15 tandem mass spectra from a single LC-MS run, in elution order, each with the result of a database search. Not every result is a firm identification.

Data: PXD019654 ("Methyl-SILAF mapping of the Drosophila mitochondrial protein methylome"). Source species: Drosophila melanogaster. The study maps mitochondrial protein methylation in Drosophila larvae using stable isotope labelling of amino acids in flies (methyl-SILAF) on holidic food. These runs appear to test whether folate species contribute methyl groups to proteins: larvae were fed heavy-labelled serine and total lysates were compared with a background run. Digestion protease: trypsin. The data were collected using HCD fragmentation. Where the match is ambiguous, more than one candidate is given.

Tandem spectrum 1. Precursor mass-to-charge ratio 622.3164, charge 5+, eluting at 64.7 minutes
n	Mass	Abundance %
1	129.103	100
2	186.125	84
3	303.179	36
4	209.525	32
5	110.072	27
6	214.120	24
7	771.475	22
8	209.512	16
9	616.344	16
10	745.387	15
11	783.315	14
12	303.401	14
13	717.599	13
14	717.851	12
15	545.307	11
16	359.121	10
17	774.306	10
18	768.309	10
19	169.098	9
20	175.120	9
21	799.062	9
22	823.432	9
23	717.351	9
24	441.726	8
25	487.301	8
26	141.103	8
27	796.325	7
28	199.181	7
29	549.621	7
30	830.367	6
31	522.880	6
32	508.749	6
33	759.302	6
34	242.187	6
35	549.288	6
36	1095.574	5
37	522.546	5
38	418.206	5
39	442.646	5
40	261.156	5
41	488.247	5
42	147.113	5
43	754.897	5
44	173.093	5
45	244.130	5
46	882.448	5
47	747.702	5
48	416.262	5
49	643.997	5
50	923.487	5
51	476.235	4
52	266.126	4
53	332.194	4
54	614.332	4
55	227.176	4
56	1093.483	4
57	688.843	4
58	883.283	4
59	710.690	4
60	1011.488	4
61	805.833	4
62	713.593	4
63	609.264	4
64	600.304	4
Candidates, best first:
- LKN[+0.9840]DQIHQAEFHHQQIKEHEEAIQR | more likely than not
- LKNDQ[+0.9840]IHQAEFHHQQIKEHEEAIQR | less likely
Peaks accounted for, assuming the first:
Imm-H: 110.072
y(1)+: 175.120
b(2)+: 242.187
y(2)+: 303.179
int(N[+0.9840]DQ): 359.121
y(3)+: 416.262
y(7)++: 441.726
y(4)+: 487.301
b(12)+++: 488.247
y(13)+++: 549.288
y(13)+++ 13C: 549.621
b(5)+: 600.304
y(5)+: 616.344
y(15)+++: 643.997
y(17)+++: 710.690
y(6)+: 745.387
y(12)++: 754.897
y(19)+++: 799.062
y(13)++: 823.432
y(7)+: 882.448
y(8)+: 1011.488

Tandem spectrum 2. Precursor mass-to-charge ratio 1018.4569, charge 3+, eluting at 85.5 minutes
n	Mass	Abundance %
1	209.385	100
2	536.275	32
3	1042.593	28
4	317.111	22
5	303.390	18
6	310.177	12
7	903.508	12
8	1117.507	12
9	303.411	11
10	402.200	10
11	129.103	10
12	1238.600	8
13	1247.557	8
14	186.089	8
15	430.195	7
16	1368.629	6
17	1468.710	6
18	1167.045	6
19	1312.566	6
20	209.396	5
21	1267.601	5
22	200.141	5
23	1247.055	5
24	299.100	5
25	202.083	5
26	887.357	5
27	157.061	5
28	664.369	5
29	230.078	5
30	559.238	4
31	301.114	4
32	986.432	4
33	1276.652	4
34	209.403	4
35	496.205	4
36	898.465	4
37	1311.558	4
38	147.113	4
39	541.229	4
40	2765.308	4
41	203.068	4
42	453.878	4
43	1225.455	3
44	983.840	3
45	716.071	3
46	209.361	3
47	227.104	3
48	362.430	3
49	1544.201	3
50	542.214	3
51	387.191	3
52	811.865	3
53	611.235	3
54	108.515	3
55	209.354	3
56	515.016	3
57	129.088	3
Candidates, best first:
- SNN[+0.9840]LEC[+57.0215]VTVC[+57.0215]HMHTEGPGEYAKPEYK selected as M+2 | more likely than not
- SN[+0.9840]NLEC[+57.0215]VTVC[+57.0215]HMHTEGPGEYAKPEYK selected as M+2 | less likely
Peaks accounted for, assuming the first:
y(1)-H2O+: 129.103
y(1)+: 147.113
b(2)+: 202.083
b(3)-H2O+: 299.100
y(2)+: 310.177
b(3)+: 317.111
a(4)+: 402.200
b(4)+: 430.195
y(4)+: 536.275
b(5)-H2O+: 541.229
b(5)-NH3+: 542.214
b(5)+: 559.238
y(5)+: 664.369
y(7)+: 898.465
y(19)++: 1117.507
y(20)++: 1167.045
y(11)+: 1238.600
y(21)++: 1247.055
y(21)++ 13C: 1247.557
y(13)+: 1468.710

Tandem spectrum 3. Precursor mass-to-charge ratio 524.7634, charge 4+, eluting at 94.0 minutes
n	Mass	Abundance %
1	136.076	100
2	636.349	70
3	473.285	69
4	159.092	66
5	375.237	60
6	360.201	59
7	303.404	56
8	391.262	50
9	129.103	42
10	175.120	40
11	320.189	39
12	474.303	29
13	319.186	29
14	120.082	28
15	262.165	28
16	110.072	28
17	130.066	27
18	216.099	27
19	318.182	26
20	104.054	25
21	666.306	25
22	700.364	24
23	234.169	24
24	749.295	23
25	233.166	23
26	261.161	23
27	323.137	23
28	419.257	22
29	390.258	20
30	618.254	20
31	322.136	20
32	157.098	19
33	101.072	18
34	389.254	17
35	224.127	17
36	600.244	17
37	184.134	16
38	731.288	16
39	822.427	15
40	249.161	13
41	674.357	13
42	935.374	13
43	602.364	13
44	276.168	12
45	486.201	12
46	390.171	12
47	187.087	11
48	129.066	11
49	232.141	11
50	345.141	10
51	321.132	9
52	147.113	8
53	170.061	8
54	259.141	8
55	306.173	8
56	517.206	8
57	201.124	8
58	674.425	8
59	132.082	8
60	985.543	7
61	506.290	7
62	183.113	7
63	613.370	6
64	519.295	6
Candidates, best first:
- TNEWIDVHDPATNQVVTR selected as M+1 | highly likely
Peaks accounted for:
Imm-Q: 101.072
Imm-H: 110.072
Imm-W: 159.092
y(1)+: 175.120
b(2)+: 216.099
y(2)-NH3+: 259.141
y(2)+: 276.168
b(3)+: 345.141
y(3)+: 375.237
y(4)+: 474.303
y(5)+: 602.364
y(9)+: 985.543

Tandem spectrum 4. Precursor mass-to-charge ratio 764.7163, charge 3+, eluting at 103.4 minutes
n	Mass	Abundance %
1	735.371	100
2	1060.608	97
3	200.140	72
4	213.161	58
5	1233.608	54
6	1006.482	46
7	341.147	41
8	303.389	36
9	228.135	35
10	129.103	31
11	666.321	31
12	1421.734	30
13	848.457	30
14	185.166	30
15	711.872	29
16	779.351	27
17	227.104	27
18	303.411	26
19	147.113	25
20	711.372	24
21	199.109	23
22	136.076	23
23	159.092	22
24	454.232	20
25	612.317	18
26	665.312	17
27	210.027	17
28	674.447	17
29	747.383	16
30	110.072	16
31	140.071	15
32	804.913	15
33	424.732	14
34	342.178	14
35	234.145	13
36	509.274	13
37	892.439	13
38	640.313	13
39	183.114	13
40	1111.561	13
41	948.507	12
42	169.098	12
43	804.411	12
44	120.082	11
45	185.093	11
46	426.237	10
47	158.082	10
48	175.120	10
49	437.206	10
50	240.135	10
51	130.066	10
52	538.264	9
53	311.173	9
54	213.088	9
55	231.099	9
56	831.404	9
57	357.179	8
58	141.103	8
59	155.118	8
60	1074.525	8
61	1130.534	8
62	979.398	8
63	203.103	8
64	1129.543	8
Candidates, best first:
- ETPENLWPAAAYNVNHHLSK selected as M+1 | highly likely
Peaks accounted for:
Imm-H: 110.072
y(1)-H2O+: 129.103
Imm-Y: 136.076
y(1)+: 147.113
Imm-W: 159.092
a(2)+: 203.103
b(2)-H2O+: 213.088
b(2)+: 231.099
y(2)+: 234.145
y(13)++: 711.372
y(13)++ 13C: 711.872
y(14)++: 804.411
y(14)++ 13C: 804.913
y(8)+: 948.507
y(9)+: 1111.561
y(13)+: 1421.734

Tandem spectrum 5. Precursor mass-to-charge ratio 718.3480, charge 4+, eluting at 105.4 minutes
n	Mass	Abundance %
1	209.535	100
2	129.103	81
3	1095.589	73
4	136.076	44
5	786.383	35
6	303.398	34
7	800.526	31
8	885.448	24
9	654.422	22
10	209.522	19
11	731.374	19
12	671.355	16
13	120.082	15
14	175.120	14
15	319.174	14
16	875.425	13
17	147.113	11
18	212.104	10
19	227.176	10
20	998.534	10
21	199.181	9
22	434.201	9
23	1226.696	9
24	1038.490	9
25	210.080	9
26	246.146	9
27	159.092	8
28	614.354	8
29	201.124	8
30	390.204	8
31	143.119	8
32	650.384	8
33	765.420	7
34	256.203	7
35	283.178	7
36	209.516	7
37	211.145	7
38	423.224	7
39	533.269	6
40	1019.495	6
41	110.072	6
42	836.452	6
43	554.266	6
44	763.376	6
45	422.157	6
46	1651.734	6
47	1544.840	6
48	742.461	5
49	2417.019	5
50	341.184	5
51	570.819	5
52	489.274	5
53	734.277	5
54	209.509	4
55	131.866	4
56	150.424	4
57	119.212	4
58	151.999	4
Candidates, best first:
- YKDHQFTVTTDWPGGVYGSPTVN[+0.9840]GSR | highly likely
Peaks accounted for:
Imm-H: 110.072
Imm-F: 120.082
Imm-Y: 136.076
Imm-W: 159.092
y(1)+: 175.120
y(3)+: 319.174
y(4)+: 434.201
y(5)+: 533.269
y(7)+: 731.374
y(9)+: 875.425
b(8)+: 1019.495
y(10)+: 1038.490

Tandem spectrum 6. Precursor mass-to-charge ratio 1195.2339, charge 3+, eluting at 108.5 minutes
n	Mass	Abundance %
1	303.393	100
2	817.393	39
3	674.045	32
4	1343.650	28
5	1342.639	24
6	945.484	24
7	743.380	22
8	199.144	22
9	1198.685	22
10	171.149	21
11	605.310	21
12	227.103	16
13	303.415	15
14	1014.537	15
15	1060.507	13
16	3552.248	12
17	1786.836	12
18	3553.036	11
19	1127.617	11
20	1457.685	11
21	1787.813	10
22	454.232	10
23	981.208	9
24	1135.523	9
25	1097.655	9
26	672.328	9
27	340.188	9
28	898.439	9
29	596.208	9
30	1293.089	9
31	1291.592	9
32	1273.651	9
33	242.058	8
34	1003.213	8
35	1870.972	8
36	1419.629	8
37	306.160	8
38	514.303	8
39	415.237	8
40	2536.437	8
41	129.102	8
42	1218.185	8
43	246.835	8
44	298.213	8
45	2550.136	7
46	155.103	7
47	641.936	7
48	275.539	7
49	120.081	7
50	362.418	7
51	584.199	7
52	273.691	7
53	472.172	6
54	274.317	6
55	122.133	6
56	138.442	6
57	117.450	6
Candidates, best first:
- VVVSFNVN[+0.9840]HTVDSEEEPEINPNADKPDLGEMR selected as M+2 | about even
- VVVSFN[+0.9840]VNHTVDSEEEPEINPNADKPDLGEMR selected as M+2 | less likely
Peaks accounted for, assuming the first:
Imm-F: 120.081
a(2)+: 171.149
b(2)+: 199.144
b(3)+: 298.213
y(2)+: 306.160
int(PEI): 340.188
int(PEIN): 454.232
b(5)-H2O+: 514.303
y(5)+: 605.310
y(7)+: 817.393
y(16)++: 898.439
y(8)+: 945.484
y(9)+: 1060.507
y(20)++: 1135.523
y(23)++: 1293.089
y(12)+: 1342.639
y(12)+ 13C: 1343.650

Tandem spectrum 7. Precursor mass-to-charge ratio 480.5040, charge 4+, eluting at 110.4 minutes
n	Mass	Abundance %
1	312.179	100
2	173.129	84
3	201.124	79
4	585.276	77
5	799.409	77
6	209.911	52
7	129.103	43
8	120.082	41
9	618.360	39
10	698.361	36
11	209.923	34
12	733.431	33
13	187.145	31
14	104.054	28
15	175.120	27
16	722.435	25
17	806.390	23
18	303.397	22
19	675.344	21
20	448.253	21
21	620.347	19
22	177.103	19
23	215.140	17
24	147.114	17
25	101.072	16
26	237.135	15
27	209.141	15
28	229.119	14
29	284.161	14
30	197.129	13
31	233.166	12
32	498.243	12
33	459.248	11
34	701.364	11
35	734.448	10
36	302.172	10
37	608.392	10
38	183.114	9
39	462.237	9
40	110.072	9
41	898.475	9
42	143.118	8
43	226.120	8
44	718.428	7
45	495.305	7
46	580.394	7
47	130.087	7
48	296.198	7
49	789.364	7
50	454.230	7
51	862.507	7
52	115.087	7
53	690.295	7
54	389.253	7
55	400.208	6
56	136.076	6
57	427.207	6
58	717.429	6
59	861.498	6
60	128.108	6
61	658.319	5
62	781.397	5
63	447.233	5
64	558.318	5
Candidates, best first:
- GFKEVNMLTVTLSADHR selected as M+1 | almost certain
Peaks accounted for:
Imm-M: 104.054
Imm-H: 110.072
Imm-F: 120.082
y(1)+: 175.120
a(2)+: 177.103
int(TVT-H2O): 284.161
int(TVT): 302.172
y(2)+: 312.179
y(7)++: 400.208
y(3)+: 427.207
b(4)+: 462.237
y(4)+: 498.243
y(5)+: 585.276
b(6)-NH3+: 658.319
b(6)+: 675.344
y(6)+: 698.361
y(7)-H2O+: 781.397
b(7)-NH3+: 789.364
y(7)+: 799.409
b(7)+: 806.390
y(8)+: 898.475

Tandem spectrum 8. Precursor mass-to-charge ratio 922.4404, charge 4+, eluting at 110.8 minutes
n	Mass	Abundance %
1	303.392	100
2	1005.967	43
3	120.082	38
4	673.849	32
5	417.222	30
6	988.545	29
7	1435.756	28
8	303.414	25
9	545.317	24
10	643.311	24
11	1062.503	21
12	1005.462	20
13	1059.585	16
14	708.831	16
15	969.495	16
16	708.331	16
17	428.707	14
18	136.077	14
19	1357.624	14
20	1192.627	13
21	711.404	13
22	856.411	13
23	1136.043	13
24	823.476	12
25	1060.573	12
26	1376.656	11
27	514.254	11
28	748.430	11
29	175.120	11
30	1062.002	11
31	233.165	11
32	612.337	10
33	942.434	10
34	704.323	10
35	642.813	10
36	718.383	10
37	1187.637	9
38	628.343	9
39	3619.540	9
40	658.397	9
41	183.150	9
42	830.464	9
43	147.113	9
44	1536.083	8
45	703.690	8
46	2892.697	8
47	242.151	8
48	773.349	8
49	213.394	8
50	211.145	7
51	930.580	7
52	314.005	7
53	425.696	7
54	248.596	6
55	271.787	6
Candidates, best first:
- YRGHLDNISNNMFIGATNYENNEMNNIKNQR selected as M+2 | highly likely
Peaks accounted for:
Imm-F: 120.082
Imm-Y: 136.077
y(1)+: 175.120
int(IGA): 242.151
y(3)+: 417.222
b(7)++: 428.707
b(4)+: 514.254
y(4)+: 545.317
b(11)++: 642.813
b(11)++ 13C: 643.311
y(5)+: 658.397
b(12)++: 708.331
b(12)++ 13C: 708.831
b(13)-NH3++: 773.349
b(7)+: 856.411
b(8)+: 969.495
y(17)++: 1005.462
y(17)++ 13C: 1005.967
y(18)++: 1062.002
y(18)++ 13C: 1062.503
y(11)-NH3+: 1357.624

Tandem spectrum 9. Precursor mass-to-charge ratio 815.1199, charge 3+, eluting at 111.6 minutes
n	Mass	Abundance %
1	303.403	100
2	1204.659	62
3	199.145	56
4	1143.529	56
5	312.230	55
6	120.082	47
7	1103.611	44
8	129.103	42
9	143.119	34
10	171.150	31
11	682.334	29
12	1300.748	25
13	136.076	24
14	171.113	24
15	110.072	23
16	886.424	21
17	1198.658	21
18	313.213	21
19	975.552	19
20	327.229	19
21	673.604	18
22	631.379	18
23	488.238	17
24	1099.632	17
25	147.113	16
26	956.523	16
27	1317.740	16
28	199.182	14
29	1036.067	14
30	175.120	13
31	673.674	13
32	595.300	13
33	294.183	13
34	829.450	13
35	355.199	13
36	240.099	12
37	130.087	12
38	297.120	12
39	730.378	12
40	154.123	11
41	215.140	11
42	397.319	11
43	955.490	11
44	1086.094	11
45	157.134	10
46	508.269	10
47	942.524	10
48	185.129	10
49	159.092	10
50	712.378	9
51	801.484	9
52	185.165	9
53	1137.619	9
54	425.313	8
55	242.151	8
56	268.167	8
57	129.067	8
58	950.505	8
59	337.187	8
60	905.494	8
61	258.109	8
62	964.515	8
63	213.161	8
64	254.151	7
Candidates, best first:
- GITTFIVDRETPGLIVNKPEDK selected as M+1 | highly likely
Peaks accounted for:
Imm-F: 120.082
y(1)-H2O+: 129.103
y(1)-NH3+: 130.087
a(2)+: 143.119
y(1)+: 147.113
b(2)+: 171.113
b(3)-H2O+: 254.151
b(4)-H2O+: 355.199
y(4)+: 488.238
y(6)+: 730.378
y(7)+: 829.450
y(16)++: 905.494
y(8)+: 942.524
y(19)++: 1086.094

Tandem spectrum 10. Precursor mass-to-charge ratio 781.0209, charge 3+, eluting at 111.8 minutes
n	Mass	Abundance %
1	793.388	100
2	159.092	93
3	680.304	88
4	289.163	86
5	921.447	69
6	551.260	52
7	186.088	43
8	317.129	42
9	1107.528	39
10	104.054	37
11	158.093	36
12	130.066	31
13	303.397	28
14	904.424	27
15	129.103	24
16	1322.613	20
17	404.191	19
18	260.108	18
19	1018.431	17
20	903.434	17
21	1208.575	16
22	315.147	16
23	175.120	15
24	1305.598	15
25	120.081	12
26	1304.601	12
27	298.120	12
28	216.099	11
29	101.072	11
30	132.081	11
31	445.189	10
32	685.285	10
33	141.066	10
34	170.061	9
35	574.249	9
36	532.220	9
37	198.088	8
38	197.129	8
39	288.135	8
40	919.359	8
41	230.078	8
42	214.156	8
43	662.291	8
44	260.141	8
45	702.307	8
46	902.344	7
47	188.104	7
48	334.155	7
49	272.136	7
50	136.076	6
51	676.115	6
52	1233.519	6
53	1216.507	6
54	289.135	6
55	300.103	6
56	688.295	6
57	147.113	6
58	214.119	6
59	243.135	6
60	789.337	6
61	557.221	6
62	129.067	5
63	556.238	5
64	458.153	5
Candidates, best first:
- NAMQSGTDNVNTWQIEFDNR selected as M+1 | almost certain
Peaks accounted for:
Imm-Q: 101.072
Imm-M: 104.054
Imm-F: 120.081
a(2)+: 158.093
Imm-W: 159.092
y(1)+: 175.120
b(2)+: 186.088
int(QS-CO): 188.104
int(QS-H2O): 198.088
int(NV): 214.119
int(QS): 216.099
int(DN): 230.078
int(IE): 243.135
int(MQ): 260.108
int(TW-CO): 260.141
y(2)-NH3+: 272.136
int(TW): 288.135
a(3)+: 289.135
y(2)+: 289.163
b(3)-NH3+: 300.103
int(WQ): 315.147
b(3)+: 317.129
y(3)+: 404.191
b(4)+: 445.189
b(5)+: 532.220
y(4)+: 551.260
y(5)-H2O+: 662.291
y(5)+: 680.304
y(6)+: 793.388
b(9)-NH3+: 902.344
y(7)-H2O+: 903.434
y(7)-NH3+: 904.424
b(9)+: 919.359
y(7)+: 921.447
b(10)+: 1018.431
y(8)+: 1107.528
y(9)+: 1208.575
b(12)+: 1233.519
y(10)-H2O+: 1304.601
y(10)-NH3+: 1305.598
y(10)+: 1322.613

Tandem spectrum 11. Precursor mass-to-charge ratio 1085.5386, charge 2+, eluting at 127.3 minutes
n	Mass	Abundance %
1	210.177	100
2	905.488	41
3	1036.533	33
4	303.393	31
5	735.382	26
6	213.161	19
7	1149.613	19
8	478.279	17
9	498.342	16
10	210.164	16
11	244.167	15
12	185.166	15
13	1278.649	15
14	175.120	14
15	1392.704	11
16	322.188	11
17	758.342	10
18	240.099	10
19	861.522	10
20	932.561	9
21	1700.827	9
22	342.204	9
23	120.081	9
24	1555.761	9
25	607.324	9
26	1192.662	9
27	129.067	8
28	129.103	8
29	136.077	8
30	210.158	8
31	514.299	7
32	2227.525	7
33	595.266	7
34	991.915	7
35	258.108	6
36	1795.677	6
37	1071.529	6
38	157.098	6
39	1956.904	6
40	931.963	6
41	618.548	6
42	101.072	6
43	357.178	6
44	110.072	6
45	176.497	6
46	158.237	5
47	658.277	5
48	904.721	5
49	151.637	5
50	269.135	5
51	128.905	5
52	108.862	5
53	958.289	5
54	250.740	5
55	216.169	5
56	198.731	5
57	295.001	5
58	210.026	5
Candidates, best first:
- IVEQGSYNELMGIQEGVFR selected as M+1 | highly likely
- IVEQ[+0.9840]GSYNELMGIQEGVFR | less likely
The extra dalton could be deamidation or an isotope peak.
Peaks accounted for, assuming the first:
Imm-Q: 101.072
Imm-F: 120.081
Imm-Y: 136.077
y(1)+: 175.120
a(2)+: 185.166
b(2)+: 213.161
y(2)+: 322.188
b(3)+: 342.204
int(VEQ): 357.178
y(4)+: 478.279
y(5)+: 607.324
y(6)+: 735.382
y(8)+: 905.488
y(9)+: 1036.533
y(10)+: 1149.613
y(11)+: 1278.649
y(12)+: 1392.704
y(13)+: 1555.761
y(17)+: 1956.904

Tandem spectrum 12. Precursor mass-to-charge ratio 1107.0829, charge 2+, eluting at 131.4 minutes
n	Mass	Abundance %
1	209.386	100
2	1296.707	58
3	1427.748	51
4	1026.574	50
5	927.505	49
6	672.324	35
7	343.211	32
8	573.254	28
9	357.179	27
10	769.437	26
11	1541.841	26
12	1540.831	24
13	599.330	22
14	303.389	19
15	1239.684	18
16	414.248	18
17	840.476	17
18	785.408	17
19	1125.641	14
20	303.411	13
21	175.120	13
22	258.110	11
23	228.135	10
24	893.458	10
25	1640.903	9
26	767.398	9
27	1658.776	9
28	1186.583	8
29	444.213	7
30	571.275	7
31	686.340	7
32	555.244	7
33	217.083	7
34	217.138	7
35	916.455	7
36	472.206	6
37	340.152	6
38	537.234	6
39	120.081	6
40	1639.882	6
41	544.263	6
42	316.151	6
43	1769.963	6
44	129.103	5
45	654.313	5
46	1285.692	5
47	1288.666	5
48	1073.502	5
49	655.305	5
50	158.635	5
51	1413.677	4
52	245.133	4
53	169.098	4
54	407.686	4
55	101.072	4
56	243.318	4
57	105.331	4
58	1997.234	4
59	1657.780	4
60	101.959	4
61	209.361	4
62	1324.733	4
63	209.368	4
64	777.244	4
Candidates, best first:
- TDVQEVIMGNVVSAGLGQAPAR selected as M+1 | almost certain
Peaks accounted for:
Imm-Q: 101.072
int(AP): 169.098
y(1)+: 175.120
b(2)+: 217.083
int(IM-CO): 217.138
int(VQ): 228.135
int(IM): 245.133
int(QE): 258.110
b(3)+: 316.151
y(3)+: 343.211
int(VQE): 357.179
y(4)+: 414.248
b(4)+: 444.213
int(DVQE): 472.206
b(5)-H2O+: 555.244
b(5)+: 573.254
y(6)+: 599.330
b(6)-H2O+: 654.313
b(6)+: 672.324
b(7)-H2O+: 767.398
y(8)+: 769.437
b(7)+: 785.408
y(9)+: 840.476
b(8)+: 916.455
y(10)+: 927.505
y(11)+: 1026.574
y(12)+: 1125.641
b(11)+: 1186.583
y(13)+: 1239.684
y(14)+: 1296.707
y(15)+: 1427.748
y(16)+: 1540.831
y(16)+ 13C: 1541.841

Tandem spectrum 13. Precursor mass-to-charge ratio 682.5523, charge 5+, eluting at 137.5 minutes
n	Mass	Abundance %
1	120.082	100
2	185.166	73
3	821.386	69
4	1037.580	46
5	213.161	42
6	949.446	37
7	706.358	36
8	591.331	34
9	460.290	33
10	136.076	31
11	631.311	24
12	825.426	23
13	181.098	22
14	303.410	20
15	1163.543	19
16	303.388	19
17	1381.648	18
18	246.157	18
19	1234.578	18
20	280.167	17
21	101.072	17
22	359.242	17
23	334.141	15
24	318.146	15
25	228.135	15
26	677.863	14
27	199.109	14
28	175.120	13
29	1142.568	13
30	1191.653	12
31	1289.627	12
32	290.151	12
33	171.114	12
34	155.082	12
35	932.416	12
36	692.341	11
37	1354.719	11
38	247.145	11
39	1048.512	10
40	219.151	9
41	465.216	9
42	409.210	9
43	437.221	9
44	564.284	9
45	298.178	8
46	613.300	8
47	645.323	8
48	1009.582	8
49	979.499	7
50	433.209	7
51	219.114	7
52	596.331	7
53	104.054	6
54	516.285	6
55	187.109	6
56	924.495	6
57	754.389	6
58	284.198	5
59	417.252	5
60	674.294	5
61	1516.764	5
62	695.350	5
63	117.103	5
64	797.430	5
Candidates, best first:
- LVAGGSRPEGLPGYFVQPTVFADVQDDMTIAR selected as M+2 | almost certain
Peaks accounted for:
Imm-Q: 101.072
Imm-M: 104.054
Imm-F: 120.082
Imm-Y: 136.076
int(PG): 155.082
int(VA): 171.114
y(1)+: 175.120
int(PT-H2O): 181.098
a(2)+: 185.166
int(PT): 199.109
b(2)+: 213.161
int(FA): 219.114
int(FV-CO): 219.151
int(VQ): 228.135
y(2)+: 246.157
int(FV): 247.145
int(PTV-H2O): 280.167
b(3)+: 284.198
int(PTV): 298.178
int(PGY): 318.146
int(FAD): 334.141
y(3)+: 359.242
int(VFAD): 433.209
y(4)+: 460.290
int(PGYF): 465.216
int(PTVFA): 516.285
int(PGYFV): 564.284
y(5)+: 591.331
b(13)++: 596.331
int(PTVFAD): 631.311
b(14)++: 677.863
int(PGYFVQ): 692.341
y(6)+: 706.358
y(7)+: 821.386
b(10)+: 924.495
y(8)-NH3+: 932.416
y(8)+: 949.446
a(11)+: 1009.582
b(11)+: 1037.580
y(9)+: 1048.512
y(10)+: 1163.543
b(13)+: 1191.653
y(11)+: 1234.578
b(14)+: 1354.719
y(12)+: 1381.648

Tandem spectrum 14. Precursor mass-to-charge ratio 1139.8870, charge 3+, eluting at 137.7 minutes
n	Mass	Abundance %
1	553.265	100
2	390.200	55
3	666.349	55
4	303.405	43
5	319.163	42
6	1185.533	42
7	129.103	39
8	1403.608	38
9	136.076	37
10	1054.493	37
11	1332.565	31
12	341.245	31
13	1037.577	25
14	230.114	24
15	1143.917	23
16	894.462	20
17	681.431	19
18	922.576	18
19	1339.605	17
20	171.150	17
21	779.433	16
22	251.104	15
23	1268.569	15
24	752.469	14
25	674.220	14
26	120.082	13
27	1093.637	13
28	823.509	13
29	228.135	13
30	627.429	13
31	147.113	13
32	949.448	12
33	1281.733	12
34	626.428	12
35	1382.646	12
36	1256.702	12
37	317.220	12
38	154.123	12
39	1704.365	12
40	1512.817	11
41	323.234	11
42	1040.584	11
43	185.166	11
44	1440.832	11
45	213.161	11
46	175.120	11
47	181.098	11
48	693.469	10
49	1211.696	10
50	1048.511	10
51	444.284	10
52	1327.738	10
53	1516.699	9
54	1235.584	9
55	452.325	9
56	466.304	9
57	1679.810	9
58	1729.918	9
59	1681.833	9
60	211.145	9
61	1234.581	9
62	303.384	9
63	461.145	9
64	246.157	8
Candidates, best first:
- TQKPIIAAVNGYALGGGC[+57.0215]ELAM[+15.9949]MC[+57.0215]DIIYAGDK selected as M+1 | almost certain
Peaks accounted for:
y(1)-H2O+: 129.103
Imm-Y: 136.076
y(1)+: 147.113
int(PI): 211.145
b(4)++: 228.135
b(2)+: 230.114
y(3)+: 319.163
y(4)+: 390.200
int(KPII): 452.325
int(PIIAA): 466.304
y(5)+: 553.265
y(6)+: 666.349
b(6)+: 681.431
b(7)+: 752.469
y(7)+: 779.433
b(8)+: 823.509
y(8)+: 894.462
b(9)+: 922.576
y(9)+: 1054.493
b(11)+: 1093.637
y(10)+: 1185.533
b(12)+: 1256.702
y(11)-CH4SO+: 1268.569
b(13)+: 1327.738
y(11)+: 1332.565
y(12)-CH4SO+: 1339.605
y(12)+: 1403.608
b(14)+: 1440.832
y(13)+: 1516.699

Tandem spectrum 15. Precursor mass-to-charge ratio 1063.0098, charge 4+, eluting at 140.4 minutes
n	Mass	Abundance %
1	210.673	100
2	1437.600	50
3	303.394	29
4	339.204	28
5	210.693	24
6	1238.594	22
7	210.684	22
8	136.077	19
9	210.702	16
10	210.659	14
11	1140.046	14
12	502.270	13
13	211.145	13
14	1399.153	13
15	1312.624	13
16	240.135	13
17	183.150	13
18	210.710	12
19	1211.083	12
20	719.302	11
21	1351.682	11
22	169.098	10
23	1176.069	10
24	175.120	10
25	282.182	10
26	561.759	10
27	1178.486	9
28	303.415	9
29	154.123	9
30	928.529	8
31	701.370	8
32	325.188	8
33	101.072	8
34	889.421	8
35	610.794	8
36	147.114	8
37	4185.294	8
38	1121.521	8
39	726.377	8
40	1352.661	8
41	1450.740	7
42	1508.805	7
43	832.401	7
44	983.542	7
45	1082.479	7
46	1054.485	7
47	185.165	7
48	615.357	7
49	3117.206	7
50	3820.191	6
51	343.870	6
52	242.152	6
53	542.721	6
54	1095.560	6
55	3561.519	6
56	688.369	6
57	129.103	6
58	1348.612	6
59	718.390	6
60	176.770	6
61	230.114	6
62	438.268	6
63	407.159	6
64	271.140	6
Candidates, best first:
- RLTDSGAMGYSVIVSATASDAAPLQYLAPYSGC[+57.0215]AMGEYFR selected as M+2 | about even
Peaks accounted for:
Imm-Q: 101.072
Imm-Y: 136.077
y(1)+: 175.120
int(AAP): 240.135
int(APL): 282.182
int(PLQ): 339.204
int(PLQY): 502.270
b(11)-NH3++: 561.759
b(12)-H2O++: 610.794
int(PLQYL): 615.357
b(7)+: 701.370
y(12)++: 719.302
b(8)+: 832.401
b(9)+: 889.421
b(11)-H2O+: 1121.521
b(12)+: 1238.594
b(13)+: 1351.682
y(26)++: 1399.153
y(12)+: 1437.600
b(14)+: 1450.740